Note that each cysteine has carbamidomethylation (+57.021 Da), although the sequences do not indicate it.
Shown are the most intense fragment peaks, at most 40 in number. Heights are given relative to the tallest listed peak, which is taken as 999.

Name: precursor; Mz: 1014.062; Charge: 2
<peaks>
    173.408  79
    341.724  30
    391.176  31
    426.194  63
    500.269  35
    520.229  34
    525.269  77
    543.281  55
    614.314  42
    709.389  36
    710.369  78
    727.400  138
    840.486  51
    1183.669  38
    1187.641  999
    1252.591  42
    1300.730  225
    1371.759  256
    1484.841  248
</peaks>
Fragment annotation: 1187.641 y10, 1371.759 y12, 1484.841 y13, 1300.730 y11, 727.400 b7, 710.369 b7-NH3, 525.269 b5-H2O, 426.194 b4-H2O, 543.281 b5, 840.486 b8, 709.389 b7-H2O
Sequence: NIDTVLALPINDFLELAR
P(correct): 0.60
Lower-ranked matches: something unlisted (0.40)

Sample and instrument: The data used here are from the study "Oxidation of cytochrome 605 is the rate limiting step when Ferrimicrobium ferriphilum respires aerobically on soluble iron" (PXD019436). The sample was taken from Ferrimicrobium acidiphilum DSM 19497. Sample conditions: strain: DSM 19497; material: cells. The protease here was trypsin. Instrument used: Orbitrap Fusion. Fragmentation used: HCD.